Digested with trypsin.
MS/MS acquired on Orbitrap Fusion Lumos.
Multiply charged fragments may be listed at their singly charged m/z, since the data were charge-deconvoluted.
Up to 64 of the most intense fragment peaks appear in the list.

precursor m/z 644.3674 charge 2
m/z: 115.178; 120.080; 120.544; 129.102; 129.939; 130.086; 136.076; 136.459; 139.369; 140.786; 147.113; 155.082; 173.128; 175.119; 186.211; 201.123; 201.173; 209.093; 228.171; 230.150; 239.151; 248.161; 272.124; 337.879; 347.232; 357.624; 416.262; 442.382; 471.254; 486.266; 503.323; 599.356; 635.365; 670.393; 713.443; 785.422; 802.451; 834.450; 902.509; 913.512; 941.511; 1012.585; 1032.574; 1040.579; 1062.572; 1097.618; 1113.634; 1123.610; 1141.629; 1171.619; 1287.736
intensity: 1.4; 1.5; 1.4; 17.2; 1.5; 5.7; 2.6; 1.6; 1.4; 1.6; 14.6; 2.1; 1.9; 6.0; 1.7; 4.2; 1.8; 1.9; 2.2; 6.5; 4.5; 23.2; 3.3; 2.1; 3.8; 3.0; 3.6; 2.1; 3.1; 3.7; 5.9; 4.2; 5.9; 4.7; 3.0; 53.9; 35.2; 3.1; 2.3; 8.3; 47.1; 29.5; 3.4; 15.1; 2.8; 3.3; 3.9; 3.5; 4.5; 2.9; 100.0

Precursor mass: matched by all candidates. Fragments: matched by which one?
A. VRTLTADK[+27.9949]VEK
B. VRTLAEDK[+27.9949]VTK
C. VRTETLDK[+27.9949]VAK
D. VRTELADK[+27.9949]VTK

D fits best. Matches among the b and y ions: 5 for A, 11 for B, 5 for C and 13 for D.

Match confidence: high
Peak assignments:
mz,ion
129.102,y1-H2O
130.086,y1-NH3
147.113,y1
173.128,int. VT-CO
201.123,int. VT
230.150,y2-H2O
239.151,b2-NH3
248.161,y2
272.124,int. DK[+27.9949]
347.232,y3
471.254,b8++
486.266,b4
503.323,y4
599.356,b5
635.365,precursor-H2O++
670.393,b6
785.422,b7
913.512,y8-H2O
941.511,b8
1012.585,a9
1032.574,y9
1040.579,b9
1113.634,a10
1123.610,b10-H2O
1141.629,b10
1287.736,precursor